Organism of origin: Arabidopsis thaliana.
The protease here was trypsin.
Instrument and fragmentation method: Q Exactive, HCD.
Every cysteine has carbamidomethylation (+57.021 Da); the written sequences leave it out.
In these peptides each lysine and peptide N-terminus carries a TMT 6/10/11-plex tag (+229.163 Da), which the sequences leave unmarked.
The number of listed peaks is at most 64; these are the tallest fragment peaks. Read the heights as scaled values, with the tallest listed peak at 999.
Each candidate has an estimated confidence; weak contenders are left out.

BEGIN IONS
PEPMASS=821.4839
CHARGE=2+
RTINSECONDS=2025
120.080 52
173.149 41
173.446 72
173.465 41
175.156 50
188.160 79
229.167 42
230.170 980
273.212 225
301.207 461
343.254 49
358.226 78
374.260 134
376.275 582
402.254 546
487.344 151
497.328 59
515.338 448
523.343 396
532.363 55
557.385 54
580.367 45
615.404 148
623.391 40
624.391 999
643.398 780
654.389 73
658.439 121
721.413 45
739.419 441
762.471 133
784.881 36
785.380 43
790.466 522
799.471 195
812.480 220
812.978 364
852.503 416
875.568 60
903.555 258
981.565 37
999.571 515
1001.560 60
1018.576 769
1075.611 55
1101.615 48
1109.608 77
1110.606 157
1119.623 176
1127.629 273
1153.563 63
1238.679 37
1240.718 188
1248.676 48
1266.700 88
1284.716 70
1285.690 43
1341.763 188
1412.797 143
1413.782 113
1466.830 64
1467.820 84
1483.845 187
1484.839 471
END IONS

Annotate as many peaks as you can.
y1 +K at 376.275; y2 +F at 523.343; y3 +T at 624.391; y4 +D at 739.419; y5 +L at 852.503; y6 +F at 999.571; y7 +Q at 1127.629; y8 +L at 1240.718; y9 +T at 1341.763; b1 +A at 301.207; b2 +T at 402.254; b3 +L at 515.338; b4 +Q at 643.398; b5 +F at 790.466; b6 +L at 903.555; b7 +D at 1018.576; b8 +T at 1119.623; b9 +F at 1266.700; y4-H2O at 721.413; y6-H2O at 981.565; y7-NH3 at 1110.606; b3-H2O at 497.328; b8-H2O at 1101.615; b9-H2O at 1248.676; a1 at 273.212; a2 at 374.260; a3 at 487.344; a4 at 615.404; a5 at 762.471; precursor-H2O++ at 812.480; precursor-NH3++ at 812.978; imm F at 120.080; tag ion at 230.170

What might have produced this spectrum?
ATLQFLDTFK (99%)